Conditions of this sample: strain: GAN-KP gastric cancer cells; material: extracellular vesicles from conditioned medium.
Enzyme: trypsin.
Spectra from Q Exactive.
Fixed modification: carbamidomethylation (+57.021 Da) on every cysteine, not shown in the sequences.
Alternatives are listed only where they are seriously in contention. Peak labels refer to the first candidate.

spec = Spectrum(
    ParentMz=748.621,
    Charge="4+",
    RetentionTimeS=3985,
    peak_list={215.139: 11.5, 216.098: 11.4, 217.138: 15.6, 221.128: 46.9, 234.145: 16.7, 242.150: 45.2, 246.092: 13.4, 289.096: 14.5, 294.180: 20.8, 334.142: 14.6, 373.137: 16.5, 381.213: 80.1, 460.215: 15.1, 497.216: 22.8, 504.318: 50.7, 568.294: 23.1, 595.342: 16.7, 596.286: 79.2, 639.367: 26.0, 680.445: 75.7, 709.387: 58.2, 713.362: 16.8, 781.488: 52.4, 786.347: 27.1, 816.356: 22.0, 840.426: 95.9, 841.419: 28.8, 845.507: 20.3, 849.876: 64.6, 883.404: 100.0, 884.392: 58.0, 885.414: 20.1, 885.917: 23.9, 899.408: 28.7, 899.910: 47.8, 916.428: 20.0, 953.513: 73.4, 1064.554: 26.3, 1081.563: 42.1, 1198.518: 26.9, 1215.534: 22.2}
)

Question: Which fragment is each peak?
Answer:
ion	m/z
y2 +SK	234.145
y3 +F	381.213
y5 +TI	595.342
y6 +N	709.387
y7 +M	840.426
y8 +L	953.513
y9 +Q	1081.563
b4	497.216
b5 +V	596.286
b8 +GTE	883.404
b11 +PSM	1198.518
b15(2+)	849.876
b16(2+) +V	899.408
y9-NH3	1064.554
a2	217.138
a5	568.294
TI internal	215.139
NT internal	216.098
IQ internal	242.150
MN internal	246.092
EDQ internal	373.137
b16(2+) iso1	899.910

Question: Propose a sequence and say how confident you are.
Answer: LMDHVGTEPSMKEDQVIQLMNTIFSK [confident]

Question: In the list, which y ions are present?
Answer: y2, y3, y5, y6, y7, y8 and y9.

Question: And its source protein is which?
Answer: Dolichyl-diphosphooligosaccharide--protein glycosyltransferase subunit 2 (Rpn2, Q9DBG6), residues 218 to 243.